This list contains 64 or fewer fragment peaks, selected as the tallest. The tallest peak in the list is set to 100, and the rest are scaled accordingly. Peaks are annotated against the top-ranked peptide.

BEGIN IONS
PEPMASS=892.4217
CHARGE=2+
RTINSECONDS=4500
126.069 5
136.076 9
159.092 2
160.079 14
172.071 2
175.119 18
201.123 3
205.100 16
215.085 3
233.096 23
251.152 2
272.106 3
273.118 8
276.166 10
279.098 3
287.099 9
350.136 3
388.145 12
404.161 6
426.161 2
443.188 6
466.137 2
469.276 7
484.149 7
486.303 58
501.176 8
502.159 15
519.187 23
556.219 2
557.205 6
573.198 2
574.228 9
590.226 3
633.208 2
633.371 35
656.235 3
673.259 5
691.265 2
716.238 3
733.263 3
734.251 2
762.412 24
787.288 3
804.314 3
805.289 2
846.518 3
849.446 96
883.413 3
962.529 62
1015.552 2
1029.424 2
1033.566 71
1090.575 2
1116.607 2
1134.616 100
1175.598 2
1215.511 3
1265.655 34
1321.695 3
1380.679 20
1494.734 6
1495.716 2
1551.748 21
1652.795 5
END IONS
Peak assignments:
GN internal	172.071
y1	175.119
LS internal	201.123
a2	205.100
b2-H2O	215.085
b2	233.096
b3-H2O	272.106
TGN internal	273.118
y2	276.166
GND internal	287.099
TGND internal	388.145
b4	404.161
y4-NH3	469.276
y4	486.303
b5-H2O	501.176
b5-NH3	502.159
b5	519.187
y5	633.371
b7-H2O	733.263
b7-NH3	734.251
y6	762.412
b8-NH3	805.289
y7	849.446
p-H2O++	883.413
y8	962.529
y9-H2O	1015.552
y9	1033.566
y10-H2O	1116.607
y10	1134.616
y11	1265.655
y12	1380.679
y13	1494.734
y14	1551.748
y15	1652.795
Best hit: MTGNDMTALSEFPITR
Estimated confidence: very strong
PTMs: none; Formula: C75H122N20O26S2; Calculated monoisotopic mass: 1782.8281 Da; Precursor mass error: +0.4 ppm; Share of listed intensity explained: 86%; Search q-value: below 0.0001; From protein: Glutathione S-transferase, N-terminal domain (Pden_2264, A1B4B2); Position in protein: 1-16; Residues the ladder does not order: P13-I14

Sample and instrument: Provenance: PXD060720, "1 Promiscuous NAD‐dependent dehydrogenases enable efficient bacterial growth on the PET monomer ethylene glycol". The sample comes from Paracoccus denitrificans SD1. Experimental condition: material: cells. Proteins were subjected to digestion with trypsin. Acquisition details: instrument Orbitrap Exploris 480, fragmentation HCD.